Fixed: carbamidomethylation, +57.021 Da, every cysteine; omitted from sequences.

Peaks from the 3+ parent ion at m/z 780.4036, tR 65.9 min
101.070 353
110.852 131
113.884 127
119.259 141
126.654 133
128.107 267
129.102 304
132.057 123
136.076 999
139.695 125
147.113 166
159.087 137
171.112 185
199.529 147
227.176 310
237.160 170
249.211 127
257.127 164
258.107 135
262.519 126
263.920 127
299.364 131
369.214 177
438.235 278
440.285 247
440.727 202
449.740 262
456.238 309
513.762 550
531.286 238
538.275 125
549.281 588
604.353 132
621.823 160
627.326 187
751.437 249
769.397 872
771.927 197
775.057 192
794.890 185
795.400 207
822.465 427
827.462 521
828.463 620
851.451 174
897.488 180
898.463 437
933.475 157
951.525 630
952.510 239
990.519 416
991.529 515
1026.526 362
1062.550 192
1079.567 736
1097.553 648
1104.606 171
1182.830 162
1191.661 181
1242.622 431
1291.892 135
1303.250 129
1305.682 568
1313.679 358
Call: [Acetyl]-KGIVDQSQQAYQEAFEISKK
Conf.: very high, 99%
Alternatives: none
Molecular formula: C103H163N27O35 | Intensity explained: 50% | Cleavages seen: 10 of 19 | Protein match: 14-3-3 protein zeta/delta (YWHAZ, P63104) | Neutral mass: 2338.189 Da | Residues whose order the peaks leave open: G2-V4, D5-Q8, F15-K19
Interpreted peaks:
147.113 y1
751.437 y6
822.465 y7
951.525 y8
1079.567 y9
1242.622 y10
621.823 y10^2
1313.679 y11
171.112 b1
440.285 b4
898.463 b8
449.740 b8^2
1026.526 b9
513.762 b9^2
1097.553 b10
549.281 b10^2
794.890 b14^2
129.102 y1-H2O
1062.550 y9-NH3
531.286 y9-H2O^2
440.727 b8-H2O^2
257.127 int QQ
258.107 int QE
101.070 imm. Q
136.076 imm. Y

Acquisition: The biological material was derived from Homo sapiens. Enzyme used for proteolysis: trypsin. Peptides were fragmented with HCD.